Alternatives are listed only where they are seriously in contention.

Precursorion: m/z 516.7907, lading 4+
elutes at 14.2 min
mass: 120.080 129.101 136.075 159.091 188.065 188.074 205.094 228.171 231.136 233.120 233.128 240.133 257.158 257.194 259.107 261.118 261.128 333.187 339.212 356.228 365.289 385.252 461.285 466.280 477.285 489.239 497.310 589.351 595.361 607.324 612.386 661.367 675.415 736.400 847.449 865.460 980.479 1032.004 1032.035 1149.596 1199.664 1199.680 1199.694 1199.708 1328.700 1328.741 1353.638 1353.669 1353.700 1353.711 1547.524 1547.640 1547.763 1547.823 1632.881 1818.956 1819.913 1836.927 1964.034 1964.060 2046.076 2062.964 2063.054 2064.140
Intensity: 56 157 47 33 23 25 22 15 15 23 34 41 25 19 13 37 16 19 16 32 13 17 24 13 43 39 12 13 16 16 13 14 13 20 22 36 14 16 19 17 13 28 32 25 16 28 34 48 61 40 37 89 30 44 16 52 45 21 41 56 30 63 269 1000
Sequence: VKQKVQPYLDEFQKKW, high
Calculated monoisotopic mass: 2063.1204 Da
Bond coverage: 10 of 15
Neutral mass: 2063.134 Da
Residues whose order the peaks leave open: V1-K2, K4-Q6, P7-L9
Labelled peaks: 205.094 (y1 +W) | 333.187 (y2 +K) | 461.285 (y3 +K) | 589.351 (y4 +Q) | 736.400 (y5 +F) | 865.460 (y6 +E) | 980.479 (y7 +D) | 1353.669 (y10 +PYL) | 1836.927 (y14) | 228.171 (b2 +VK) | 356.228 (b3 +Q) | 1199.680 (b10) | 1328.741 (b11 +E) | 847.449 (y6-H2O) | 1818.956 (y14-H2O) | 1819.913 (y14-NH3) | 339.212 (b3-NH3) | 477.285 (b8-H2O²⁺) | 2064.140 (p) | 120.080 (immonium F) | 136.075 (immonium Y) | 159.091 (immonium W)

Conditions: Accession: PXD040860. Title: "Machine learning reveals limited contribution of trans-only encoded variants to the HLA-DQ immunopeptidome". Taxon: Homo sapiens. Sample details: run type: fraction series; strain: IHW09061; material: HLA-homozygous B lymphoblastoid cells; medium: RPMI with 15% fetal bovine serum and sodium pyruvate; extract: HLA-DQ-bound peptides (SPVL3 antibody affinity eluate); fraction: RP-HPLC fraction 21. The peptides were analyzed without enzymatic digestion. The peptides were measured on TripleTOF 5600.